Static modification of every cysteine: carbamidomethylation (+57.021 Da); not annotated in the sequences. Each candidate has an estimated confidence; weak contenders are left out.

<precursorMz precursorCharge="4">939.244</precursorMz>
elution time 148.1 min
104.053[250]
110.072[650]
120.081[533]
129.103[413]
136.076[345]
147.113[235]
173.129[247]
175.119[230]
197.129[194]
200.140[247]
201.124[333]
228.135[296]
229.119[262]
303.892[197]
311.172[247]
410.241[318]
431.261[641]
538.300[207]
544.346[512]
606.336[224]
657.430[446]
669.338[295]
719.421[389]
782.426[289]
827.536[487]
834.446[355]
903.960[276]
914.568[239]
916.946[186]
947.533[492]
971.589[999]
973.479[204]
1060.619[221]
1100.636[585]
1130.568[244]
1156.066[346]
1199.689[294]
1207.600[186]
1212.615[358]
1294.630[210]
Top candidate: PVNVQMLFSNPLDEPVRDCVLMVEGSGLLLGNLK - very high, 99%
Modifications: only the fixed ones
Chemical formula: C165H273N43O50S3
Calculated monoisotopic mass: 3752.9304 Da
Share of listed intensity explained: 66%
Cleavages seen: 17 of 33
Protein: Protein-glutamine gamma-glutamyltransferase E (TGM3, Q08188)
Organism: Homo sapiens
Measured neutral mass: 3752.947 Da
Residues the ladder does not order: P1-V2, F8-N10, P11-V20, M22-V23, G27-L28, G31-L33
Fragment ions: y10 at 971.59 | y4 at 431.26 | y11 at 1100.64 | immonium F at 120.08 | y5 at 544.35 | y8 at 827.54 | y6 at 657.43 | y1-H2O at 129.10 | b21^2 at 1212.62 | b20^2 at 1156.07 | internal LD-CO at 201.12 | b4 at 410.24 | internal VQ at 228.14 | b6 at 669.34 | b7 at 782.43 | internal LD at 229.12 | immonium M at 104.05 | b3 at 311.17 | internal VQ-CO at 200.14 | b10 at 1130.57 | y9 at 914.57 | y1 at 147.11 | b5 at 538.30 | b2 at 197.13

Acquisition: This one is from Homo sapiens. Recorded for this sample: material: stimulated saliva; extract: LysC and trypsin digest; method: nano-LC C18 reversed phase, Q Exactive HF, top12 DDA HCD. Proteolysis was carried out with trypsin. Fragmentation: HCD.